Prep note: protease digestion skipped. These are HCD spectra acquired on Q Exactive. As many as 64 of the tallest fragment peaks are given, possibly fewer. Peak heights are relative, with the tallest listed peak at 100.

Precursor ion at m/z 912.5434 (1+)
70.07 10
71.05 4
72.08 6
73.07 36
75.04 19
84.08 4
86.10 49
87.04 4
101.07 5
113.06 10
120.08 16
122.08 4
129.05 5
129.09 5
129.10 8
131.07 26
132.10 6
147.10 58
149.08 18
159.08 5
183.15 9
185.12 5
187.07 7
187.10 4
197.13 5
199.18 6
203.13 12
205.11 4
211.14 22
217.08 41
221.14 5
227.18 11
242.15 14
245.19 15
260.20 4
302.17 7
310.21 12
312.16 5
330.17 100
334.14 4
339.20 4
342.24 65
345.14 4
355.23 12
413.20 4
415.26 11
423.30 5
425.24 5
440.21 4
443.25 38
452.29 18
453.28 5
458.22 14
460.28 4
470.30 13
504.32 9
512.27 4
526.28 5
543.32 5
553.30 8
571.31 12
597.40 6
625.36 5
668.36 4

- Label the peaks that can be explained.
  [(132.10, "y(1) +L"), (245.19, "y(2) +L"), (342.24, "y(3) +P"), (470.30, "y(4) +Q"), (217.08, "b(2) +SE"), (330.17, "b(3) +I"), (443.25, "b(4) +I"), (571.31, "b(5) +Q"), (668.36, "b(6) +P"), (227.18, "y(2)-H2O"), (452.29, "y(4)-H2O"), (453.28, "y(4)-NH3"), (425.24, "b(4)-H2O"), (553.30, "b(5)-H2O"), (302.17, "a(3)"), (415.26, "a(4)"), (543.32, "a(5)"), (183.15, "internal PL-CO"), (211.14, "internal PL"), (242.15, "internal IQ"), (339.20, "internal IQP"), (355.23, "internal IIQ"), (70.07, "immonium P"), (86.10, "immonium L/I"), (101.07, "immonium Q")]

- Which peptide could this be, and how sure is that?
  SEIIQPLL (firm)

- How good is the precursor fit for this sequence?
  Compared with the calculated m/z (912.5401), the error amounts to +3.7 ppm.